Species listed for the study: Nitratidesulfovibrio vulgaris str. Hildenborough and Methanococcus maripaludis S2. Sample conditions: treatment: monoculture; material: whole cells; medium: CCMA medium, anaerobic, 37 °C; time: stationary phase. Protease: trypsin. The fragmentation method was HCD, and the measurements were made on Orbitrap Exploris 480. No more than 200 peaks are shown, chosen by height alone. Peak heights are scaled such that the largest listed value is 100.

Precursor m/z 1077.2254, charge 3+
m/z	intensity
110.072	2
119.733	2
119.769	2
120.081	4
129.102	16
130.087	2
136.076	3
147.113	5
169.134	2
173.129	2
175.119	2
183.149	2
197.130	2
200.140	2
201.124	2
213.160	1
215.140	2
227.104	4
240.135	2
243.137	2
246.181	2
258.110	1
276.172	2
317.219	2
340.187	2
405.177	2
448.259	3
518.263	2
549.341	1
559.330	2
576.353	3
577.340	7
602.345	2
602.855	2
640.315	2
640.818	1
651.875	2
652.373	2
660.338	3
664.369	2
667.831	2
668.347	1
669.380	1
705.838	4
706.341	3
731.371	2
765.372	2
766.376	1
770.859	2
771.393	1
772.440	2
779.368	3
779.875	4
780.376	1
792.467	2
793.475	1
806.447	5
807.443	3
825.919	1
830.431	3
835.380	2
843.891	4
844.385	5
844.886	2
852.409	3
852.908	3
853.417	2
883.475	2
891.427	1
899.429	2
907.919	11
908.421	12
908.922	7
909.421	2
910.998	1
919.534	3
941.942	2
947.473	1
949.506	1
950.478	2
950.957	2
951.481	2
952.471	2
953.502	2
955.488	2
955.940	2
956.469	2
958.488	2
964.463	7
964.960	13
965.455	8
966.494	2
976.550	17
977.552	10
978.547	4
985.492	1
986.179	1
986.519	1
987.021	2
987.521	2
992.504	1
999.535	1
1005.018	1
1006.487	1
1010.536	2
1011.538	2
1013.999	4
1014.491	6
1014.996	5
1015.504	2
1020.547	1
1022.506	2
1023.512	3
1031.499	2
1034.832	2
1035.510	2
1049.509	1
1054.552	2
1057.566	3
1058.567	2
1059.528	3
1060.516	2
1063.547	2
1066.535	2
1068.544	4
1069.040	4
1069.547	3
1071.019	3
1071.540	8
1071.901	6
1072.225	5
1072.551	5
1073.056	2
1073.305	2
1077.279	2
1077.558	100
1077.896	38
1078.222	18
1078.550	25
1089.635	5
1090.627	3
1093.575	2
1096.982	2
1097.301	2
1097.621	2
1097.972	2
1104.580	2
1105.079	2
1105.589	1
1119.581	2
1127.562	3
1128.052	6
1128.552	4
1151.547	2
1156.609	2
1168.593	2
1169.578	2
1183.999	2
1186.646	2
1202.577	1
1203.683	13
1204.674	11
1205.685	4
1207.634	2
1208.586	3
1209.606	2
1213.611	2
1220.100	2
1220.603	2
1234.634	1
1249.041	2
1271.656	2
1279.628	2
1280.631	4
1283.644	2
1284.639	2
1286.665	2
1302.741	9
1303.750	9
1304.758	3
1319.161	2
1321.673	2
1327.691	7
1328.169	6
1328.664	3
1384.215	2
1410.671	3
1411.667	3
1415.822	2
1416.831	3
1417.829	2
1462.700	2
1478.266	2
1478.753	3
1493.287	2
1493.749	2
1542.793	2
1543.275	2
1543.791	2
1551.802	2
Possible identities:
#1 KFSTISKDDADAMFEQLVNLGLTEKMAVK (high, 99%)
Modifications: none; Calculated monoisotopic mass: 3228.6410 Da; Intensity explained: 38%; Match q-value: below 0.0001; From protein: DNA-directed RNA polymerase subunit Rpo4 (rpoF, Q6M126); Residues the ladder does not order: K1-F2, S3-I5, A10-D11, T23-E24
Assignments:
immonium F 120.081
y1-H2O 129.102
y1-NH3 130.087
y1 147.113
internal IS-CO 173.129
internal TI-H2O 197.130
internal IS 201.124
internal LV 213.160
internal TI 215.140
y2 246.181
internal EQ 258.110
b2 276.172
y3 317.219
internal FEQ 405.177
y4 448.259
internal FEQL 518.263
a5 549.341
b5-H2O 559.330
y5 576.353
b5 577.340
y11^2 602.345
b12^2 640.315
b12^2 M+1 640.818
y12^2 651.875
y12^2 M+1 652.373
b6 664.369
b13^2 705.838
b13^2 M+1 706.341
b14-NH3^2 770.859
b14^2 779.368
b14^2 M+1 779.875
b14^2 M+2 780.376
b7 792.467
b7 M+1 793.475
y7 806.447
y7 M+1 807.443
b15-NH3^2 835.380
b15^2 843.891
b16^2 907.919
b16^2 M+1 908.421
b16^2 M+2 908.922
b16^2 M+3 909.421
y8 919.534
b17-NH3^2 955.940
b17^2 964.463
b17^2 M+1 964.960
b17^2 M+2 965.455
y9 976.550
y9 M+1 977.552
y9 M+2 978.547
y18^2 1011.538
b18^2 1013.999
b19^2 1071.019
precursor-NH3^3 1071.540
y10 1089.635
y20^2 1104.580
y20^2 M+1 1105.079
y20^2 M+2 1105.589
b20^2 1127.562
y11-NH3 1186.646
y11 1203.683
b11 1208.586
b12 1279.628
y23^2 1283.644
y12 1302.741
y12 M+1 1303.750
y12 M+2 1304.758
b24-NH3^2 1319.161
b13 1410.671
b13 M+1 1411.667
y13 1415.822
y13 M+1 1416.831
y13 M+2 1417.829